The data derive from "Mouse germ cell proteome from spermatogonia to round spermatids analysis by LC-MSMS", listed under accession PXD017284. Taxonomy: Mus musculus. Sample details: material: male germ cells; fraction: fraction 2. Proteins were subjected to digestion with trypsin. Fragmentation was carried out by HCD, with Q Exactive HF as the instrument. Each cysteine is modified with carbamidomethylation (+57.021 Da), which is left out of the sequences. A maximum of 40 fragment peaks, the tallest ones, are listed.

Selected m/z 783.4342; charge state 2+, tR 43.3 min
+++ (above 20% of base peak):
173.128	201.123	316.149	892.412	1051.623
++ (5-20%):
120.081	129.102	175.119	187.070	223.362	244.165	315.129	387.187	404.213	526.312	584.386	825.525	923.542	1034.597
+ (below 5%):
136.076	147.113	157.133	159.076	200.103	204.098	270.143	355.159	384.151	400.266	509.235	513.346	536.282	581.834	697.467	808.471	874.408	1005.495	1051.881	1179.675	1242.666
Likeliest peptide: SLDAQPEQLALRPK (confidence 99%)
Mods: none; Molecular formula: C68H116N20O22; Monoisotopic mass: 1564.8573 Da; Share of listed intensity explained: 74%; Bond coverage: 11 of 13; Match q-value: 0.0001; Taxon: Mus musculus; Stretches of unproven order: S1-L2, P6-E7
Fragment ions: 129.102 (y1-H2O), 147.113 (y1), 159.076 (DA-CO internal), 173.128 (a2), 187.070 (DA internal), 200.103 (AQ internal), 201.123 (b2), 244.165 (y2), 315.129 (DAQ internal), 316.149 (b3), 355.159 (QPE internal), 387.187 (b4), 400.266 (y3), 513.346 (y4), 526.312 (y9^2), 581.834 (y10-NH3^2), 584.386 (y5), 697.467 (y6), 825.525 (y7), 1034.597 (y9-NH3), 1051.623 (y9), 1179.675 (y10)